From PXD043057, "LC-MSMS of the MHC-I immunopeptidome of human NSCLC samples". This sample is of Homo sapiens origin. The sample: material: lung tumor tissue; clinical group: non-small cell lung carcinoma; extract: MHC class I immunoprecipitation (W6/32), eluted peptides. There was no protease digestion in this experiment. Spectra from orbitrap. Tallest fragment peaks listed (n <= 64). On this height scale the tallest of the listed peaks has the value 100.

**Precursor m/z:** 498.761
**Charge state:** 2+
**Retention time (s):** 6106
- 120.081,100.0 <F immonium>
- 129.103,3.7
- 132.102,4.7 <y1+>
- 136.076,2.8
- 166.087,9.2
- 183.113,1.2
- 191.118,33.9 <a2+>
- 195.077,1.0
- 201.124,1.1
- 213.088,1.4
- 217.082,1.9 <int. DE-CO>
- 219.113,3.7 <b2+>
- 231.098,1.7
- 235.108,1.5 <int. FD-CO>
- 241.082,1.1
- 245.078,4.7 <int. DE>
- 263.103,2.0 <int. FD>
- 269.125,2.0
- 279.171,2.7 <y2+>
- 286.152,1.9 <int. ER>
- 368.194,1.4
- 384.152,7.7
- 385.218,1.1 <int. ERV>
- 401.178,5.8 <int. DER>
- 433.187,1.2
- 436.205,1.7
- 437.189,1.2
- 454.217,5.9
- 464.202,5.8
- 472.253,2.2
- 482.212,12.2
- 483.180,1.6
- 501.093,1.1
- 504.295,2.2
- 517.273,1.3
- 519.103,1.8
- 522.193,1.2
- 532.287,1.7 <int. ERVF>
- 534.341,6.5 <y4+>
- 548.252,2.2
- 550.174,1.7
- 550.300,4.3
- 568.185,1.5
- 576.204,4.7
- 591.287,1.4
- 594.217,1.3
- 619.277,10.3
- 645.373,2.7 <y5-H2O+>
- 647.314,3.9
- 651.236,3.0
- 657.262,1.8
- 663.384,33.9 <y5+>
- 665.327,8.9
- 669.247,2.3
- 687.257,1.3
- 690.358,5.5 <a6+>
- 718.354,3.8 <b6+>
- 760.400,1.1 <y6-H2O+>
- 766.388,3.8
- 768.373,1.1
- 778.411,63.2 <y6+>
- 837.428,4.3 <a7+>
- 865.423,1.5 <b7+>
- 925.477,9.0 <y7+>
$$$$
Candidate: AFDERVFL
Match probability: 0.99
Theoretical neutral mass: 995.5076 Da
Intensity explained: 70%
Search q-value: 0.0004
Protein match: Collagen alpha-5(VI) chain (COL6A5, A8TX70)
Location: 1900-1907
Protein's organism: Homo sapiens
Precursor neutral mass: 995.507 Da
Residues the ladder does not order: R5-V6